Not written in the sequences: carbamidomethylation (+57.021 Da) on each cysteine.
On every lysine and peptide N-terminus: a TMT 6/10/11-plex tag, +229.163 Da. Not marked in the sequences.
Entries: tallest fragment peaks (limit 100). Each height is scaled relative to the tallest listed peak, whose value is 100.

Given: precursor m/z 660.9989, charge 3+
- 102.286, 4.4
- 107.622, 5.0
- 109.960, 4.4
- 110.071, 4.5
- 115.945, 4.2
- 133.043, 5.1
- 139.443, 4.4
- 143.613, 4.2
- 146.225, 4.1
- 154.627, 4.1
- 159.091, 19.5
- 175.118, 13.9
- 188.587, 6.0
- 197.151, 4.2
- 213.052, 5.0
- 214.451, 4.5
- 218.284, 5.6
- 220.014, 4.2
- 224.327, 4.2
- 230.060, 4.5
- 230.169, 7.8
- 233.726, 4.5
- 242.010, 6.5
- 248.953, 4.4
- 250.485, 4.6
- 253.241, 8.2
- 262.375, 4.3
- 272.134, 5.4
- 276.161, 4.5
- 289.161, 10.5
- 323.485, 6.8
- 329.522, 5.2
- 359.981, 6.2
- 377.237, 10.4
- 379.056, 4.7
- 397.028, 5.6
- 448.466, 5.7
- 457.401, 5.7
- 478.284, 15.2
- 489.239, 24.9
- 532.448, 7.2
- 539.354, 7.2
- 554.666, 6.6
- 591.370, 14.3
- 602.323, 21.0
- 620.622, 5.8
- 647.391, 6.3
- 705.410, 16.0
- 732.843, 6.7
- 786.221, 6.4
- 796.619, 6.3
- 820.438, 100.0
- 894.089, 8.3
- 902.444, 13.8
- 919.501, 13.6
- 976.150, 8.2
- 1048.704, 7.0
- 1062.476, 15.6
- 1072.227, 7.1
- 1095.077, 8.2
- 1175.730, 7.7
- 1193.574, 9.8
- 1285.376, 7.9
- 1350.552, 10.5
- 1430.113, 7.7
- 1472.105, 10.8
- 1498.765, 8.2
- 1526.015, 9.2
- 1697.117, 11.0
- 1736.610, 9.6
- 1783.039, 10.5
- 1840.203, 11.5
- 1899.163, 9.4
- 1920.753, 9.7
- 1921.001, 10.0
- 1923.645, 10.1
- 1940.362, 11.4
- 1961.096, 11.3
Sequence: FTINDVCNWLAENR
Est. probability: 99%
Modified residues: only the fixed ones
Elemental formula: C84[13C]4H134N23[15N]O26S
Explained intensity: 43%
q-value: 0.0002
Species: Mytilus galloprovincialis
Precursor neutral mass: 1979.975 Da
Explained peaks: {"imm. C(cam)": 133.04, "imm. W": 159.09, "y1": 175.12, "whole tag": 230.17, "y2-NH3": 272.13, "y2": 289.16, "b1": 377.24, "b2": 478.28, "y4": 489.24, "b3": 591.37, "y5": 602.32, "b4": 705.41, "b5": 820.44, "y7": 902.44, "b6": 919.50, "y8": 1062.48, "b8": 1193.57}

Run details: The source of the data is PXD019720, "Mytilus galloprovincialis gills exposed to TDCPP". This sample is of Mytilus galloprovincialis origin. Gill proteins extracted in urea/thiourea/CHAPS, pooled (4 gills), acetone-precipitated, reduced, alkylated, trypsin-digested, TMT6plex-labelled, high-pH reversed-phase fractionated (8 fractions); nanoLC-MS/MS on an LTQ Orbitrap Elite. Proteolytic enzyme: trypsin. Which instrument? LTQ Orbitrap Elite.